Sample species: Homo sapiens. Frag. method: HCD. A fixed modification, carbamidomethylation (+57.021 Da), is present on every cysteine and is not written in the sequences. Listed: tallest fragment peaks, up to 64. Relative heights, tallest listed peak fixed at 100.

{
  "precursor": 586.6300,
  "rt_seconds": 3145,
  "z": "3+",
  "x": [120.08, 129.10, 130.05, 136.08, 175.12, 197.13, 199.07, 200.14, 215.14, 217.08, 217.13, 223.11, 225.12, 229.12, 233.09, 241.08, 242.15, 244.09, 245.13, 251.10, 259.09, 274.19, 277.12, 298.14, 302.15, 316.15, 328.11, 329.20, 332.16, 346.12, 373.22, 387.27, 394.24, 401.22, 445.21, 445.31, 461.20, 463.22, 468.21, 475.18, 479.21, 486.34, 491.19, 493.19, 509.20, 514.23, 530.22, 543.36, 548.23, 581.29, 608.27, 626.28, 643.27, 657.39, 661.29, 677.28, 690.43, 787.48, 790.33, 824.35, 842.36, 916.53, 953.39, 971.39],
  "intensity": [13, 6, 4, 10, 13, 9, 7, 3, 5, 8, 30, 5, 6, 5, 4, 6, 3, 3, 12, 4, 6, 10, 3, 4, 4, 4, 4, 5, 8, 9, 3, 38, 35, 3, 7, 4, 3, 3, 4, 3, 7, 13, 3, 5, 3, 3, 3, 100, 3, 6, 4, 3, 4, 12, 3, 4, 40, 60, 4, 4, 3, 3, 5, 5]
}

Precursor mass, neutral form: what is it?
1756.868 Da, where the mass equals 3 times (m/z − 1.00728).

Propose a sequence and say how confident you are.
YSVEFSEEPFGVIVR - 0.99

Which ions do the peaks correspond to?
m/z 543.36: y5
m/z 787.48: y7
m/z 690.43: y6
m/z 387.27: y3
m/z 394.24: y7(2+)
m/z 217.13: int. PF-28
m/z 120.08: F immonium
m/z 175.12: y1
m/z 486.34: y4
m/z 245.13: int. PF
m/z 274.19: y2
m/z 136.08: Y immonium
m/z 346.12: int. SEE
m/z 217.08: int. SE
m/z 332.16: b3-18
m/z 479.21: b4
m/z 199.07: int. SE-18
m/z 259.09: int. EE
m/z 241.08: int. EE-18
m/z 223.11: a2
m/z 971.39: b8
m/z 493.19: int. EFSE
m/z 953.39: b8-18
m/z 229.12: int. VE
m/z 302.15: int. PFG
m/z 233.09: b2-18
m/z 608.27: b5-18
m/z 251.10: b2
m/z 316.15: int. SVE
m/z 328.11: int. SEE-18
m/z 824.35: b7-18
m/z 298.14: int. SVE-18
m/z 916.53: y8
m/z 626.28: b5
m/z 461.20: b4-18
m/z 277.12: int. EF
m/z 463.22: int. SVEF
m/z 842.36: b7

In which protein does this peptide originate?
Lysosomal alpha-glucosidase (GAA, P10253), residues 209 to 223.

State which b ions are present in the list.
b2, b4, b5, b7 and b8.

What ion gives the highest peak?
Ion y5 is the peak at m/z 543.36: the last 5 residues (GVIVR), charge 1+.